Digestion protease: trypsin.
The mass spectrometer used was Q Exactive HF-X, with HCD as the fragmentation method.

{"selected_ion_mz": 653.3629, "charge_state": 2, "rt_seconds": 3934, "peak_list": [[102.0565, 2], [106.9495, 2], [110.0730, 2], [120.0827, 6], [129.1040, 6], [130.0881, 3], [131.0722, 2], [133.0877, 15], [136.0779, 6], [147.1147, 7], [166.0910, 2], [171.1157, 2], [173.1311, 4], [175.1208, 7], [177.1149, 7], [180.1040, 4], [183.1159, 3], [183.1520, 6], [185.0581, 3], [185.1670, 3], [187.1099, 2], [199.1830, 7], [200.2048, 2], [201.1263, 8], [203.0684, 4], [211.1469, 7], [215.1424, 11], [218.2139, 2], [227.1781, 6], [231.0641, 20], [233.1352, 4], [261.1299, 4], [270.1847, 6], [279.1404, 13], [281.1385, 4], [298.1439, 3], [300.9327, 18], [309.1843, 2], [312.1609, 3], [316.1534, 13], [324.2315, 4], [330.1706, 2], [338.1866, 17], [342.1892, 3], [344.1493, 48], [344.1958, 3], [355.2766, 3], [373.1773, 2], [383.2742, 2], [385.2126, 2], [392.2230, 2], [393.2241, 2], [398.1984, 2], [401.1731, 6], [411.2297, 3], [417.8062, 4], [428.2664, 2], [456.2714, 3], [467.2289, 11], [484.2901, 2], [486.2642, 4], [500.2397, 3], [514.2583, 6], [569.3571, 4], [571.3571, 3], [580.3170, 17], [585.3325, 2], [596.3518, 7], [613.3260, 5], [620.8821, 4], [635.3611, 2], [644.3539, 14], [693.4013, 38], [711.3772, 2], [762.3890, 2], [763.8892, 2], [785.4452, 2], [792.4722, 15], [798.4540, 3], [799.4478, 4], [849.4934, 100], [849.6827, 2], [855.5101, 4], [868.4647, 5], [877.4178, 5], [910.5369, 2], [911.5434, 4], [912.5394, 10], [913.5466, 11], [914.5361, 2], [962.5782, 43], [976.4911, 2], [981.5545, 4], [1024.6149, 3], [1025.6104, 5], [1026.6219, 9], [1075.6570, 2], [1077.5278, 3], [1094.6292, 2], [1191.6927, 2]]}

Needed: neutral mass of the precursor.
1304.711 Da, calculated as (m/z − 1.00728) × 2.

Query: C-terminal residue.
Arginine, i.e. R.

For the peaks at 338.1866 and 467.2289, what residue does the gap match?
For a gap of 129.0423, the match is glutamate (E), with residue mass 129.0426.

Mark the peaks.
175.1208 y(1)
338.1866 y(2)
467.2289 y(3)
580.3170 y(4)
693.4013 y(5)
792.4722 y(6)
849.4934 y(7)
962.5782 y(8)
1075.6570 y(9)
231.0641 b(2)
344.1493 b(3)
514.2583 b(5)
613.3260 b(6)
203.0684 a(2)
316.1534 a(3)
486.2642 a(5)
585.3325 a(6)
644.3539 prec-18^2
171.1157 internal LG
199.1830 internal IL-28
227.1781 internal IL
270.1847 internal LGV
102.0565 imm(E)
136.0779 imm(Y)

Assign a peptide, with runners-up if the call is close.
#1 DDILGVILEYR (99%)
Probably mixed in: IPLLGQLFFEK, 2+, precursor 652.89. Ions: y(1) 147.1147, b(2) 211.1469, b(3) 324.2315, y(7) 868.4647, y(8) 981.5545, y(10) 1191.6927